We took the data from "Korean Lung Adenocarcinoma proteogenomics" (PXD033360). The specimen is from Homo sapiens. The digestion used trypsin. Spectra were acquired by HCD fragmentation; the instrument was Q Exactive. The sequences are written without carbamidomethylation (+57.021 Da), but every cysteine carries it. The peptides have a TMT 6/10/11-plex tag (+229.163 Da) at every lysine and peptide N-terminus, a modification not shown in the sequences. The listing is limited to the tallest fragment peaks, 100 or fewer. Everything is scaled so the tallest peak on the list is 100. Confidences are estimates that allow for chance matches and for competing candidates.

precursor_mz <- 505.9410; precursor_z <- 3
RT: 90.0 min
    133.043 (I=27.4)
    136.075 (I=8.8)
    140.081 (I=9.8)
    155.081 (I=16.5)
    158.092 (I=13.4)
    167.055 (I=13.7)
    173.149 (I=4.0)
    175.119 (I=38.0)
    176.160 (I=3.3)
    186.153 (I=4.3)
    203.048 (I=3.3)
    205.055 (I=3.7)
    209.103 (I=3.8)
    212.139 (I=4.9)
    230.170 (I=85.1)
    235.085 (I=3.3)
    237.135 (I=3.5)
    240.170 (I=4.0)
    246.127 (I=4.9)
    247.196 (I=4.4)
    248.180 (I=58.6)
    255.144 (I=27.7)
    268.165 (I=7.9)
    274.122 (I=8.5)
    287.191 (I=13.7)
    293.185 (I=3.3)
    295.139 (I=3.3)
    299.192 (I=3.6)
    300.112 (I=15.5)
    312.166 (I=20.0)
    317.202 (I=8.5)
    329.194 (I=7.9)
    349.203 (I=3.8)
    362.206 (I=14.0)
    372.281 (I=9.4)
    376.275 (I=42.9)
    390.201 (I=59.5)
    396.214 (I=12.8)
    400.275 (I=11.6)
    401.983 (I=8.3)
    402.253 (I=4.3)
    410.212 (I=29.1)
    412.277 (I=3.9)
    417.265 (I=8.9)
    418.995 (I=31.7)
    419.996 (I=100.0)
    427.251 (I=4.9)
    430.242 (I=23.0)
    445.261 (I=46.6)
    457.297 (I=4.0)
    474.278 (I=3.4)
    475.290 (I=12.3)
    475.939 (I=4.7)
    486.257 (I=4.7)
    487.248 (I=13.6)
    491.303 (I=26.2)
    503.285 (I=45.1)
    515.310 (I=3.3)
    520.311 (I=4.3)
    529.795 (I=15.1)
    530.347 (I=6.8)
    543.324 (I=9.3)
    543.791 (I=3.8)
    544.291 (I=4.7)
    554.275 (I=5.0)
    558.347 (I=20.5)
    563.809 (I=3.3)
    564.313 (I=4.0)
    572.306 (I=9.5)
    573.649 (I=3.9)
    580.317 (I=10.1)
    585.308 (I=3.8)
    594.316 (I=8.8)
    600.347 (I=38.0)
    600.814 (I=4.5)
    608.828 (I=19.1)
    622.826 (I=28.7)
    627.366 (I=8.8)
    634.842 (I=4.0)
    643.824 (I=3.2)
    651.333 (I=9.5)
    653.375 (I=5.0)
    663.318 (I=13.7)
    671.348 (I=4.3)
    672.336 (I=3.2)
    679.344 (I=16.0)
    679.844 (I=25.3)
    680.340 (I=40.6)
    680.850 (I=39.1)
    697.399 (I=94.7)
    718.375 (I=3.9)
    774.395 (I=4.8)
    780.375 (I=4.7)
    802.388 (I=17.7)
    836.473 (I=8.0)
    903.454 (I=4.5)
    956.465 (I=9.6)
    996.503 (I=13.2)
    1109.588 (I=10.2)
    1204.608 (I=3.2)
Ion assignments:
* 175.119 = y1 +R
* 329.194 = y3 +GP
* 430.242 = y4 +T
* 543.324 = y5 +L
* 600.347 = y6 +G
* 697.399 = y7 +P
* 349.203 = y7^2
* 427.251 = y8^2 +R
* 563.809 = y10^2 +LC
* 390.201 = b1 +C
* 503.285 = b2 +L
* 663.318 = b3 +C
* 410.212 = b4^2 +R
* 487.248 = b6^2 +PG
* 543.791 = b7^2 +L
* 594.316 = b8^2 +T
* 622.826 = b9^2 +G
* 671.348 = b10^2 +P
* 158.092 = y1-17
* 255.144 = y2-17
* 312.166 = y3-17
* 836.473 = y8-17
* 996.503 = y9-17
* 1109.588 = y10-17
* 802.388 = b4-17
* 956.465 = b6-17
* 585.308 = b8-18^2
* 362.206 = a1
* 475.290 = a2
* 268.165 = int PGL
* 133.043 = immonium C(cam)
* 230.170 = whole tag
* 544.291 = b7^2 iso1
* 564.313 = y10^2 iso1
Best hit: CLCRPGLTGPR
Estimated probability: 0.99
Elemental formula: C60[13C]4H111N20[15N]O17S2 | Theoretical neutral mass: 1514.8013 Da | Precursor error: -0.1 ppm | Explained intensity: 47% | Bond coverage: 10 of 10 | Protein match: Laminin subunit beta-3 (LAMB3, Q13751) | Measured neutral mass: 1514.801 Da | Order not shown by the fragments: none